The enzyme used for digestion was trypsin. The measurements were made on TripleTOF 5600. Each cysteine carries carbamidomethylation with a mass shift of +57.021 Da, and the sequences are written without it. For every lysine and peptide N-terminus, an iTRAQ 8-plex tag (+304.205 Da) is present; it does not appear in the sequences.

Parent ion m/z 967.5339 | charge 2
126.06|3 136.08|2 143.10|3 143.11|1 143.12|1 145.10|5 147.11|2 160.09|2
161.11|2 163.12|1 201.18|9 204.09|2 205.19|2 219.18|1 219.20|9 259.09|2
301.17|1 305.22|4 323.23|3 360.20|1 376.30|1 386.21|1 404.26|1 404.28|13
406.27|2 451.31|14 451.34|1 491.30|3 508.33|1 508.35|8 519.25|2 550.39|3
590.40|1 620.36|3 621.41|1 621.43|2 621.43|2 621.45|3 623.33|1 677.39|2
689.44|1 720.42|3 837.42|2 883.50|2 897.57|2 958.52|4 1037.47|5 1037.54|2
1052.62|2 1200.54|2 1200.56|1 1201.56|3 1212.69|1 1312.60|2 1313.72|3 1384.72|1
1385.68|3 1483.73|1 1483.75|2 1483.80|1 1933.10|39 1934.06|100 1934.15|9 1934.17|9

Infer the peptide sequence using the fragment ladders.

The precursor at m/z 967.5339 with charge 2+ has a neutral mass of 1933.053 Da.

y series, reading in from the C-terminus, initial value water plus a proton (19.018):
y1 451.31: +432.29 = K(+304.21)
y2 550.39: +99.08 = V
y3 621.43: +71.04 = A
y5 897.57: +276.14 = tentatively L/I + Y, order unknown
Last y -> MH+ (whole peptide): 1036.49 = a stretch of undetermined residues

b ions: N-terminus first, starting mass one proton (1.007):
b1 404.28: +403.27 = V with the terminal +304.21
b3 620.36: +216.08 = tentatively D + T, or E + S, order unknown
b4 677.39: +57.03 = G
b5 837.42: +160.03 = C(+57.02)
b(n) 1200.56: +363.14 = a stretch of undetermined residues
b(n) 1483.75: +283.19 = a stretch of undetermined residues
From the last b ion up to MH+ less water: 432.30 = K(+304.21)

Given the precursor mass, the b ion at 837.42 and the y ion at 897.57 break bonds that are 200.08 apart: tentatively A + E, order unknown
Given the precursor mass, the b ion at 1200.56 and the y ion at 897.57 break bonds that are 163.06 apart: Y
Given the precursor mass, the b ion at 1200.56 and the y ion at 621.43 break bonds that are 113.08 apart: L/I

Combined: V[216.08]GC[200.08]YLAVK. These steps give only the mass of each gap. L = Leu or Ile.

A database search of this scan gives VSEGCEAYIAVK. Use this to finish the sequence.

SE weighs 216.075, for the gap of 216.08.
EA weighs 200.080, for the gap of 200.08.
The peptide's calculated mass is 1933.044 Da.

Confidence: very high, 99%
Matched peaks: 136.08 is immonium Y; 404.28 is b1; 451.31 is y1; 550.39 is y2; 620.36 is b3; 621.43 is y3; 677.39 is b4; 837.42 is b5; 897.57 is y5; 958.52 is prec-H2O 2+; 1037.47 is b7; 1200.56 is b8; 1483.75 is b11; 1934.06 is prec